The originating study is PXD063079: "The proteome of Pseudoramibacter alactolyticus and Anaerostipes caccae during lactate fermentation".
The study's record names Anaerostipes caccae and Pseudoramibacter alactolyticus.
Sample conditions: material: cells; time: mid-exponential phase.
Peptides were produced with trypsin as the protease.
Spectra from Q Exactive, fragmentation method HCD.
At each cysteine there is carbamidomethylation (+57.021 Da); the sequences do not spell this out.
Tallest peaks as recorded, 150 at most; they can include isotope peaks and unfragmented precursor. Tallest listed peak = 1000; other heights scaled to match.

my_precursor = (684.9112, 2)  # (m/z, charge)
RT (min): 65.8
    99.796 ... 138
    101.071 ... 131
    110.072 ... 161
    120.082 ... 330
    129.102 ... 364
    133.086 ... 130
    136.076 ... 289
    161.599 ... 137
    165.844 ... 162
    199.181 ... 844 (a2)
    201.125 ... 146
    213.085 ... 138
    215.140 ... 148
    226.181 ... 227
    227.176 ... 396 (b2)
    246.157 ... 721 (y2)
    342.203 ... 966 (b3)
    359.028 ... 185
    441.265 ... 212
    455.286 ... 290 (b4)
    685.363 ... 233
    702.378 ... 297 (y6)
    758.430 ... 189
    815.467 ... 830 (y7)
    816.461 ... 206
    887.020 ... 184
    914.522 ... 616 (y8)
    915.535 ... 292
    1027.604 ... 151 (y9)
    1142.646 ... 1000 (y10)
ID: LIDIVIELVDAR
Posterior probability: 0.99
Mods: none | Formula: C62H109N15O19 | Explained intensity: 60% | Bond coverage: 6 of 11 | Protein: Ribosome biogenesis GTPase A (ylqF, B0MEB5) | Location: 30-41 | Protein's organism: Anaerostipes caccae | Observed mass: 1367.808 Da